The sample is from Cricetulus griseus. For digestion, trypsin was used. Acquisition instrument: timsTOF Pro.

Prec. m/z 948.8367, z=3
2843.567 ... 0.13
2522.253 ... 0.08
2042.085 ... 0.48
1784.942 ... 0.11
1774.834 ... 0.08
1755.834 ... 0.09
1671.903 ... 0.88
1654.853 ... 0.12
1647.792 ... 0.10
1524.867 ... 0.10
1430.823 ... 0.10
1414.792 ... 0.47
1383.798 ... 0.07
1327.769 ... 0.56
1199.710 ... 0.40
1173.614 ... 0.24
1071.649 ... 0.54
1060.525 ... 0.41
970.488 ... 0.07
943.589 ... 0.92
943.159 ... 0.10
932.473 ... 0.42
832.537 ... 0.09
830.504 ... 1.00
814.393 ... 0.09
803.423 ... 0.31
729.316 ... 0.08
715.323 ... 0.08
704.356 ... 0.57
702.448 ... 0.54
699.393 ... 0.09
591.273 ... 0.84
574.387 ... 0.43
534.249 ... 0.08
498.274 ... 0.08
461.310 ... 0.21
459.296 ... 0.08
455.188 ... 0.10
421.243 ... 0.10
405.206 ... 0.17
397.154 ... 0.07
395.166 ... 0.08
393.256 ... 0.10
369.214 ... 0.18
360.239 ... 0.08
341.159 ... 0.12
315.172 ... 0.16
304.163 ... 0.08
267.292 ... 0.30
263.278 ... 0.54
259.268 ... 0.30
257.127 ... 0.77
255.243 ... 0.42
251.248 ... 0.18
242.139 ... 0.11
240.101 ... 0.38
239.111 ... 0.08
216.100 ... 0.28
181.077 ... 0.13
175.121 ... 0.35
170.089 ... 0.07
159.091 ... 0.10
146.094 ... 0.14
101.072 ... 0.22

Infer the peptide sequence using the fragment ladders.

Precursor: m/z 948.8367; charge: 3+; neutral mass: 2843.488 Da.

y ions read from the C-terminal end; the starting point is water plus a proton (19.018):
y1 175.121: +156.103 = R
y2 304.163: +129.042 = E
y3 405.206: +101.043 = T
y4 534.249: +129.043 = E
y5 591.273: +57.024 = G
y6 704.356: +113.083 = L/I
y7 803.423: +99.067 = V
y8 932.473: +129.050 = E
y9 1060.525: +128.052 = Q
y10 1173.614: +113.089 = L/I
From the last y ion to the intact peptide (MH+): 1670.88 = a gap (residues unknown)

b ions read from the N-terminal end; the starting point is a proton (1.007):
b? 461.310: +460.303 = a gap that fits R, or G + V, after taking off the terminal +304.21 (order open)
b? 574.387: +113.077 = L/I
b? 702.448: +128.061 = Q
b? 830.504: +128.056 = Q
b? 943.589: +113.085 = L/I
b? 1071.649: +128.060 = Q
b? 1199.710: +128.061 = Q
b? 1327.769: +128.059 = Q
b? 1414.792: +87.023 = S
b? 1671.903: +257.111 = a gap that fits A + W, or E + Q (order open)
b? 2042.085: +370.182 = a gap (residues unknown)

Partial sequence: <gap 460.303>LQQLQQQS<gap 257.111>LQEVLGETER. Mass does not tell L from I, so L stands for either.

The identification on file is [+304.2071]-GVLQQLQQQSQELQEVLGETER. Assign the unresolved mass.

460.303 Da is [+304.2071]-GV, whose residues add up to 460.297.
257.111 Da is QE, whose residues add up to 257.101.
The whole peptide comes to 2843.495 Da, against 2843.488 measured.

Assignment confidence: 0.99
Fragment matches: {"101.072": "imm(Q)", "175.121": "y1", "216.100": "internal-QS", "257.127": "internal-QQ", "304.163": "y2", "405.206": "y3", "461.310": "b2", "534.249": "y4", "574.387": "b3", "591.273": "y5", "702.448": "b4", "704.356": "y6", "803.423": "y7", "814.393": "y14-18^2", "830.504": "b5", "932.473": "y8", "943.159": "parent-17^3", "943.589": "b6", "1060.525": "y9", "1071.649": "b7", "1173.614": "y10", "1199.710": "b8", "1327.769": "b9", "1414.792": "b10", "1524.867": "b11-18", "1654.853": "b12-17", "1671.903": "b12", "1755.834": "y15-18", "2042.085": "b15"}